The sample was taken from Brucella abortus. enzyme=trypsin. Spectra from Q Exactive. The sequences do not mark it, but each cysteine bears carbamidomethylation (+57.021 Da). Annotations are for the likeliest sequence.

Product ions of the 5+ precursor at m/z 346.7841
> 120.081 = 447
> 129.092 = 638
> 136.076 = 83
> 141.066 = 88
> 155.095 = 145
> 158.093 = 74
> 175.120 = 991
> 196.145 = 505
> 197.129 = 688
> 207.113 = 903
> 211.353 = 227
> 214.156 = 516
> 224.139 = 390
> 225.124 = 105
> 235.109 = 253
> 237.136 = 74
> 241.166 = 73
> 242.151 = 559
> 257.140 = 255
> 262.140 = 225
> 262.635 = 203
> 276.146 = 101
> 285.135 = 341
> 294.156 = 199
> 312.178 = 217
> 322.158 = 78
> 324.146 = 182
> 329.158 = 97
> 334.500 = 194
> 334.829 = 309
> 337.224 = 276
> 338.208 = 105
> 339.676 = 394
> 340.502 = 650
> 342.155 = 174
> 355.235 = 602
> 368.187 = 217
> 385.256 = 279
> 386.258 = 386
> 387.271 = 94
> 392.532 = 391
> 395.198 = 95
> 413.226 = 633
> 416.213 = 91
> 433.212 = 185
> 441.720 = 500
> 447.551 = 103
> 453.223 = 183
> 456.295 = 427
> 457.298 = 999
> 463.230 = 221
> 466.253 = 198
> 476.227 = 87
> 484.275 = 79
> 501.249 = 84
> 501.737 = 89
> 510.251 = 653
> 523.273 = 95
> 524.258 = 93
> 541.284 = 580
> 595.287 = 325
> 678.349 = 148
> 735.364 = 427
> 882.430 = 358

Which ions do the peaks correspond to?
175.120 (y1); 312.178 (y2); 413.226 (y3); 207.113 (y3^2+); 541.284 (y4); 678.349 (y5); 339.676 (y5^2+); 735.364 (y6); 368.187 (y6^2+); 882.430 (y7); 441.720 (y7^2+); 510.251 (y8^2+); 340.502 (y8^3+); 392.532 (y10^3+); 416.213 (y11^3+); 242.151 (b2); 355.235 (b3); 484.275 (b4); 158.093 (y1-NH3); 523.273 (y4-H2O); 524.258 (y4-NH3); 262.140 (y4-H2O^2+); 262.635 (y4-NH3^2+); 433.212 (y7-NH3^2+); 501.249 (y8-H2O^2+); 501.737 (y8-NH3^2+); 224.139 (b2-H2O); 225.124 (b2-NH3); 337.224 (b3-H2O); 338.208 (b3-NH3); 214.156 (a2); 237.136 (int. VH); 257.140 (int. HF-CO); 285.135 (int. HF); 294.156 (int. GVH); 342.155 (int. HFG); 120.081 (immonium F)

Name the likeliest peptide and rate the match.
QLLEAGVHFGHQTHR, 99%

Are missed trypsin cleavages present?
Count: 0.

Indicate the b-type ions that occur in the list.
b2, b3 and b4.

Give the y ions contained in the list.
y1, y2, y3, y4, y5, y6, y7, y8, y10 and y11.

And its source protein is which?
Small ribosomal subunit protein uS2 (rpsB, Q57CX7), residues 10 to 24.